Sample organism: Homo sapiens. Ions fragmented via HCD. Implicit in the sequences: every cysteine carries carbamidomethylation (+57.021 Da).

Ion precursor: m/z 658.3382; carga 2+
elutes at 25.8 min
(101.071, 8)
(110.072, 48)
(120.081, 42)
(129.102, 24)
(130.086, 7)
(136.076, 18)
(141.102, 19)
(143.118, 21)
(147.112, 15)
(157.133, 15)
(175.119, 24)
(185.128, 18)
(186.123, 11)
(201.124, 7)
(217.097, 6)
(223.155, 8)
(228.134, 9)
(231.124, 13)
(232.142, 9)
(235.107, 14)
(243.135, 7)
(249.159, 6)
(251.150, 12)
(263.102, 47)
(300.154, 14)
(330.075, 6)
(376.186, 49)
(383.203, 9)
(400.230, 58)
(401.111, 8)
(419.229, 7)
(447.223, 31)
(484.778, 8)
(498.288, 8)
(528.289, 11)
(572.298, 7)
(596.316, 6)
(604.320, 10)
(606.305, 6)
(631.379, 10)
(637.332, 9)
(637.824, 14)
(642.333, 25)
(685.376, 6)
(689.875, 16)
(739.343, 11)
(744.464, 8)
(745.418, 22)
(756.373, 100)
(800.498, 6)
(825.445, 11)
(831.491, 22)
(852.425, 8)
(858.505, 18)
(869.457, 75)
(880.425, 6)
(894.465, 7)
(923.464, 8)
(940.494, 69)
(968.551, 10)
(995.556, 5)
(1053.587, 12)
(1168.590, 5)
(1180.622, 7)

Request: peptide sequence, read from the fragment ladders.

The precursor at m/z 658.3382, charge 2+, has a neutral mass of 1314.662 Da.

From a start of water plus a proton (19.018), the y ions read from the C-terminal end:
y1 175.119: +156.101 = R
y2 232.142: +57.023 = G
y4 400.230: +168.088 = tentatively A + P, order unknown
y5 528.289: +128.059 = Q
y6 642.333: +114.044 = N
y7 756.373: +114.040 = N
y8 869.457: +113.084 = L/I
y9 940.494: +71.037 = A
y10 1053.587: +113.093 = L/I
Subtract the last y ion from the whole peptide (MH+): 262.08 = tentatively D + F, or D + M(+15.99), or M + M, order unknown

b ions read from the N-terminal end; the starting point is a proton (1.007):
b2 263.102: +262.095 = tentatively D + F, or M + M, order unknown
b3 376.186: +113.084 = L/I
b4 447.223: +71.037 = A

These steps get as far as <gap 262.095>LALNNQ<gap 168.088>GR, leaving the gaps open. L is written for L/I.

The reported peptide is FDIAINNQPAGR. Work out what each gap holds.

262.095: FD, 262.095 by calculation
168.088: PA, 168.090 by calculation
Total: 1314.668 Da calculated, 1314.662 Da from the precursor.

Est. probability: 0.99
Peaks accounted for: 756.37 = y7; 869.46 = y8; 940.49 = y9; 400.23 = y4; 376.19 = b3; 263.10 = b2; 120.08 = immonium F; 447.22 = b4; 642.33 = y6; 175.12 = y1; 185.13 = int. IA; 157.13 = int. IA-CO; 235.11 = a2; 300.15 = int. DIA; 1053.59 = y10; 739.34 = y7-NH3; 528.29 = y5; 383.20 = y4-NH3; 228.13 = int. IN; 232.14 = y2; 923.46 = y9-NH3; 101.07 = immonium Q; 852.43 = y8-NH3; 419.23 = a4